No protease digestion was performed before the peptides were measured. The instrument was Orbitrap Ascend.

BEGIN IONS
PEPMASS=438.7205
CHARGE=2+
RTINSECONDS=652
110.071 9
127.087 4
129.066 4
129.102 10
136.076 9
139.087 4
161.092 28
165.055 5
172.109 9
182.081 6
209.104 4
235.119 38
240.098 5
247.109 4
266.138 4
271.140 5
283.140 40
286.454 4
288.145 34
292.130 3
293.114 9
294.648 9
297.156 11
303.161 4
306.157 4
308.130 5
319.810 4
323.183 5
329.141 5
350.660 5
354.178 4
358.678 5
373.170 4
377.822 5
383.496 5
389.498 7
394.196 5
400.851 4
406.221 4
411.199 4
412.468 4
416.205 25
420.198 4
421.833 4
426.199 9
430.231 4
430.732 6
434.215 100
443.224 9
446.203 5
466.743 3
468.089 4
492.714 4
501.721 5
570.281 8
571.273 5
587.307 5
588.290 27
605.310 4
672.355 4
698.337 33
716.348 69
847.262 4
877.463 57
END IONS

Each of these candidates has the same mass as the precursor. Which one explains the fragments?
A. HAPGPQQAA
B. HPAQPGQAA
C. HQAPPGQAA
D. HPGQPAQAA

Answer: B (HPAQPGQAA). b and y ions that find a matching peak: 9 for A, 11 for B, 9 for C and 8 for D.

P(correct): 0.99
Explained peaks: 110.071 = imm. H, 161.092 = y2, 235.119 = b2, 266.138 = b5++, 271.140 = y3-H2O, 283.140 = int(QPG), 288.145 = b3-H2O, 294.648 = b6++, 297.156 = int(PAQ), 306.157 = b3, 354.178 = int(AQPG), 358.678 = b7++, 394.196 = b8++, 406.221 = a4, 411.199 = int(QPGQ), 416.205 = b4-H2O, 426.199 = y5-NH3, 434.215 = b4, 443.224 = y5, 570.281 = b6-H2O, 588.290 = b6, 698.337 = b7-H2O, 716.348 = b7